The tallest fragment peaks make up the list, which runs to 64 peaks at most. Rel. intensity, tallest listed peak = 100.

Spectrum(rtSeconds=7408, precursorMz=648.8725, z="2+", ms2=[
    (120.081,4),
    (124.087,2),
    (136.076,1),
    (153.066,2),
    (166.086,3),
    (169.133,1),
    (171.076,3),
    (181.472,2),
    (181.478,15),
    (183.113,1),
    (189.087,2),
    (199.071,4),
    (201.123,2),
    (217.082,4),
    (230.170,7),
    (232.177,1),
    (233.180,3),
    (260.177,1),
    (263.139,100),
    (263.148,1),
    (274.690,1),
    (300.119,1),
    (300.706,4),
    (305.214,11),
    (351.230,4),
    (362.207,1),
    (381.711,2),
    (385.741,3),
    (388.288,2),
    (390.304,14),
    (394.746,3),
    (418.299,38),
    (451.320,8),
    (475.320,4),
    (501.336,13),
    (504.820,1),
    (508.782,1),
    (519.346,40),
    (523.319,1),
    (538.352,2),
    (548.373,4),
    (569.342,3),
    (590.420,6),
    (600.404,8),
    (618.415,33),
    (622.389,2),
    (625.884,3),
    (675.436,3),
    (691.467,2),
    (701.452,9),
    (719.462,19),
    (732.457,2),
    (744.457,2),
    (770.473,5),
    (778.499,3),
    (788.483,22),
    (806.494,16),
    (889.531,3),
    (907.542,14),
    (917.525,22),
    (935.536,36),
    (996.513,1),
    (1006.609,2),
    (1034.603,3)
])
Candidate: [TMTpro]-ITVTSEVPF
How sure: 99%
Modifications: a TMTpro tag on the N-terminus
Chemical formula: C54[13C]7H98N10[15N]2O18
Precursor error: +0.5 ppm
Backbone bonds with an ion: 8 of 8
Neutral mass: 1295.730 Da
Cleavage: one end was not made by the enzyme
Order not fixed by the main ion series: none
Fragment annotation: 166.086 y1+, 263.139 y2+, 362.207 y3+, 418.299 b1+, 519.346 b2+, 618.415 b3+, 719.462 b4+, 806.494 b5+, 935.536 b6+, 1034.603 b7+, 501.336 b2-H2O+, 600.404 b3-H2O+, 701.452 b4-H2O+, 788.483 b5-H2O+, 917.525 b6-H2O+, 390.304 a1+, 590.420 a3+, 691.467 a4+, 778.499 a5+, 907.542 a6+, 1006.609 a7+, 171.076 TS-H2O internal, 183.113 TV-H2O internal, 189.087 TS internal, 199.071 SE-H2O internal, 201.123 TV internal, 217.082 SE internal, 120.081 imm(F), 305.214 whole tag

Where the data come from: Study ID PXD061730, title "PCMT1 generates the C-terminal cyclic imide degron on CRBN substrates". Organisms in this study: Homo sapiens and Mus musculus. Enzyme used for proteolysis: trypsin. Instrument: Orbitrap Eclipse, HCD.